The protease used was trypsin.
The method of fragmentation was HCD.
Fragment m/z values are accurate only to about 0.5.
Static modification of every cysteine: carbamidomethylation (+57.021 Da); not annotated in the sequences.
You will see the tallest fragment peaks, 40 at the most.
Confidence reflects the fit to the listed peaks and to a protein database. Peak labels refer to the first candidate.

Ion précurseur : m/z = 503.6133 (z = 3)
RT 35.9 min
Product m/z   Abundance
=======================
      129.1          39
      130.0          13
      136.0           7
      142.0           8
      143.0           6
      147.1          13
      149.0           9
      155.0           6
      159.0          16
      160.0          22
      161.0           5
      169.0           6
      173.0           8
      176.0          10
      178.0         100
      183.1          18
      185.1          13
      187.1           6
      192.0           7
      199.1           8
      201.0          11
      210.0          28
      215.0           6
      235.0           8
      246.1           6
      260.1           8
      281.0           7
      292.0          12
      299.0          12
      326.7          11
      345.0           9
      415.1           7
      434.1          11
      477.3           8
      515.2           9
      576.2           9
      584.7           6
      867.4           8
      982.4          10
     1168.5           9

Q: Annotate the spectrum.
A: 147.1: y(1), 246.1: y(2), 477.3: y(4), 576.2: y(5), 867.4: y(8), 434.1: y(8) 2+, 982.4: y(9), 1168.5: y(11), 584.7: y(11) 2+, 345.0: b(10) 3+, 129.1: y(1)-H2O, 210.0: b(2)-H2O

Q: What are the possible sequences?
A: {"KVLSVDGPHVACVK": "near certain, 99%"}

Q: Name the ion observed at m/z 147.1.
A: m/z 147.1 is assigned as y(1), that is, the last residue (K), charge 1+.

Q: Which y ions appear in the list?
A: y1, y2, y4, y5, y8, y9 and y11.